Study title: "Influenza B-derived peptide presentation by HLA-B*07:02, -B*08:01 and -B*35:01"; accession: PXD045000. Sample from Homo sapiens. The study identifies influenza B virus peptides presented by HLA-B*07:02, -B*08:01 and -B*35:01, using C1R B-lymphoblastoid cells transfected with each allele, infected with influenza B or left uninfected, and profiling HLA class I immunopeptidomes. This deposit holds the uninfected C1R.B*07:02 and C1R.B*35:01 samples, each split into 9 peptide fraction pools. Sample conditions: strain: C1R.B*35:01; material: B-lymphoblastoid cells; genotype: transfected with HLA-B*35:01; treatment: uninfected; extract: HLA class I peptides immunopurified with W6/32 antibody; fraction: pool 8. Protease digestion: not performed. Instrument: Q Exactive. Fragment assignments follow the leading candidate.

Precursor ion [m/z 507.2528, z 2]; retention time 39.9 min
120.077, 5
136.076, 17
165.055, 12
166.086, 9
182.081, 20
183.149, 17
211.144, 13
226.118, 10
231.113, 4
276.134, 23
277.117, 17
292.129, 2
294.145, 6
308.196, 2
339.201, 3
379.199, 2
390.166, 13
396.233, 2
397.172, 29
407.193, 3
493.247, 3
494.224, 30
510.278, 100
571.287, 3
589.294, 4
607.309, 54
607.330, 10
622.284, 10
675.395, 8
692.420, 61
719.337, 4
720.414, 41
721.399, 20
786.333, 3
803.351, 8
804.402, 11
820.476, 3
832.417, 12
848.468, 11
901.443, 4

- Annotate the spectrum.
  - 182.081: y1 +Y
- 407.193: y3 +PQ
- 803.351: y7
- 211.144: b2 +LP
- 308.196: b3 +P
- 607.309: b6 +PSD
- 832.417: b8 +PQ
- 292.129: y2-H2O
- 390.166: y3-NH3
- 786.333: y7-NH3
- 589.294: b6-H2O
- 183.149: a2
- 379.199: internal-PPPS
- 397.172: internal-PPSD
- 494.224: internal-PPPSD
- 622.284: internal-PPSDPQ
- 136.076: Y immonium

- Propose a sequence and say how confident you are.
  LPPPSDPQY
Conf.: 0.99
Other contenders: none close
Likely also present: RPAANPIQF/2 at m/z 507.28, with y1 166.086, y2 294.145, b4 396.233, b5 510.278, b6 607.330, b7 720.414, b8 848.468